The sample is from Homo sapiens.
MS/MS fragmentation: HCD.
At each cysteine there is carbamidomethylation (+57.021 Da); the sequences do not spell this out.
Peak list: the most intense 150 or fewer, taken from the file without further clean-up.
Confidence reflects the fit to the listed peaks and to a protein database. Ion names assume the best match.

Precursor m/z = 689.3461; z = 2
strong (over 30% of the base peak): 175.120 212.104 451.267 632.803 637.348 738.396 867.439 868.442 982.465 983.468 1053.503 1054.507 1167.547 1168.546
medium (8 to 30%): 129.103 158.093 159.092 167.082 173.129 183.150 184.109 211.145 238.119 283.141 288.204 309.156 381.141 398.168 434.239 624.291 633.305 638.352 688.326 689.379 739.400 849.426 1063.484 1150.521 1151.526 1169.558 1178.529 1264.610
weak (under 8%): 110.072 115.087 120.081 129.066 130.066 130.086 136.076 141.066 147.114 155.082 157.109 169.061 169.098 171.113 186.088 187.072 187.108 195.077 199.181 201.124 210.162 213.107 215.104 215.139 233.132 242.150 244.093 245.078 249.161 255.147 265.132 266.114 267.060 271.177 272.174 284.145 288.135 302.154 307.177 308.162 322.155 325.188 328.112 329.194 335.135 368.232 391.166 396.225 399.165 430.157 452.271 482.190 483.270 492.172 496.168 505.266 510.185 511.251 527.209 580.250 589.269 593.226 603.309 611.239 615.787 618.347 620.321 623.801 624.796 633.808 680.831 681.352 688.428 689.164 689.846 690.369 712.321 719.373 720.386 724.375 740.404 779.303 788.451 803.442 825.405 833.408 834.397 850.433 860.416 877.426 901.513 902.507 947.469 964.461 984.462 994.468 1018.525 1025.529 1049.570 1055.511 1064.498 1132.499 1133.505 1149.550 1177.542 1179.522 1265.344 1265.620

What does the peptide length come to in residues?
11 residues in total.

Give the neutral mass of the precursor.
Take the m/z, subtract 1.00728, multiply what remains by 2, and you get 1376.678 Da.

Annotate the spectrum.
175.120 (y1), 288.204 (y2), 451.267 (y3), 637.348 (y4), 738.396 (y5), 867.439 (y6), 982.465 (y7), 1053.503 (y8), 1167.547 (y9), 1264.610 (y10), 632.803 (y10^2+), 211.145 (b2), 325.188 (b3), 396.225 (b4), 511.251 (b5), 157.109 (y1-H2O), 158.093 (y1-NH3), 271.177 (y2-NH3), 434.239 (y3-NH3), 620.321 (y4-NH3), 720.386 (y5-H2O), 849.426 (y6-H2O), 964.461 (y7-H2O), 1150.521 (y9-NH3), 623.801 (y10-H2O^2+), 624.291 (y10-NH3^2+), 307.177 (b3-H2O), 308.162 (b3-NH3), 183.150 (a2), 368.232 (a4), 680.831 (prec-NH3^2+), 184.109 (internal-PN-CO), 186.088 (internal-NA), 187.072 (internal-AD), 212.104 (internal-PN), 245.078 (internal-DE), 283.141 (internal-PNA), 288.135 (internal-TW), 398.168 (internal-PNAD), 430.157 (internal-NADE), 527.209 (internal-PNADE), 136.076 (imm. Y), 159.092 (imm. W), 213.107 (internal-PN 13C), 284.145 (internal-PNA 13C), 452.271 (y3 13C), 624.796 (y10-NH3^2+ 13C), 633.305 (y10^2+ 13C), 633.808 (y10^2+ 13C2), 638.352 (y4 13C), 739.400 (y5 13C), 740.404 (y5 13C2), 850.433 (y6-H2O 13C), 868.442 (y6 13C), 983.468 (y7 13C), 1054.507 (y8 13C), 1055.511 (y8 13C2), 1151.526 (y9-NH3 13C), 1168.546 (y9 13C), 1169.558 (y9 13C2), 1265.620 (y10 13C)

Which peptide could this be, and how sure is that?
LPNADETWYLR
Confidence: very high

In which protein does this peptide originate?
Antigen-presenting glycoprotein CD1d (CD1D, P15813), residues 254 to 264 (shared; other genes: 1).

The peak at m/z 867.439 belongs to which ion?
At m/z 867.439: y6, corresponding to the last 6 residues (ETWYLR), charge 1+.

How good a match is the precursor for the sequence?
Theoretical m/z = 689.3435, thus error = +3.8 ppm.